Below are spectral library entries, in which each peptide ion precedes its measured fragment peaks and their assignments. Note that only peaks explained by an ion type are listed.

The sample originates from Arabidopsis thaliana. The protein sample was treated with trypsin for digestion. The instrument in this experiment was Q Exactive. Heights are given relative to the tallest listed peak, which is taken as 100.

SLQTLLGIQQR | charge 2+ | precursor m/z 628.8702
173.130,40 [a2]
175.119,9 [y1]
201.123,25 [b2]
212.103,9 [int. QT-H2O]
230.114,8 [int. QT]
303.176,5 [y2]
329.182,8 [b3]
412.219,18 [b4-H2O]
430.229,11 [b4]
431.235,18 [y3]
515.315,4 [a5]
519.806,22 [y9-H2O^2]
525.302,13 [b5-H2O]
543.313,4 [b5]
544.320,12 [y4]
584.317,3 [y5-NH3]
601.342,100 [y5]
619.869,4 [precursor-H2O^2]
638.385,4 [b6-H2O]
714.425,97 [y6]
827.511,36 [y7]
928.556,66 [y8]
Reliability: secure, 99%

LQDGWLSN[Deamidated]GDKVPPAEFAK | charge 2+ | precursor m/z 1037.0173
147.113,2 [y1]
159.091,3 [Imm-W]
218.150,4 [y2]
242.149,4 [b2]
357.179,3 [b3]
359.134,8 [int. DGW]
365.218,6 [y3]
395.192,3 [int. PPAE]
414.199,2 [b4]
472.220,7 [int. DGWL]
487.192,2 [int. QDGW]
494.262,4 [y4]
542.260,3 [int. PPAEF]
565.300,1 [y5]
572.280,9 [a5]
583.255,2 [b5-NH3]
600.277,8 [b5]
613.298,3 [int. PPAEFA]
662.349,6 [y6]
680.839,2 [y13^2]
685.367,5 [a6]
713.363,8 [b6]
737.383,2 [y14^2]
741.395,4 [y7-H2O]
759.401,100 [y7]
800.396,4 [b7]
854.915,3 [b16^2]
858.929,10 [y16^2]
907.442,2 [y17-H2O^2]
916.442,23 [y17^2]
986.571,5 [y9]
1028.005,19 [precursor-H2O^2]
1087.474,3 [b10]
1101.586,2 [y10]
1158.612,20 [y11]
1215.575,6 [b11]
1256.609,1 [y12-NH3]
1273.639,18 [y12]
1296.615,11 [b12-H2O]
1314.631,39 [b12]
1342.670,3 [y13-H2O]
1360.674,31 [y13]
1411.709,2 [b13]
1473.753,17 [y14]
1831.894,5 [y17]
Reliability: secure, 99%

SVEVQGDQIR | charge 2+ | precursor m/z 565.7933
159.113,80 [a2]
175.119,20 [y1]
186.088,4 [int. QG]
187.107,34 [b2]
201.123,14 [int. VE-CO]
211.108,7 [int. VE-H2O]
228.133,8 [int. VQ]
229.118,5 [int. VE]
271.175,9 [y2-NH3]
288.202,36 [y2]
298.141,4 [b3-H2O]
301.114,4 [int. QGD]
316.150,42 [b3]
349.682,9 [y6-H2O^2]
358.688,6 [y6^2]
408.219,4 [y7^2]
415.215,8 [b4]
416.261,13 [y3]
588.308,79 [y5]
698.355,7 [y6-H2O]
699.346,16 [y6-NH3]
716.370,100 [y6]
815.435,67 [y7]
926.459,11 [y8-H2O]
944.481,81 [y8]
Reliability: secure, 99%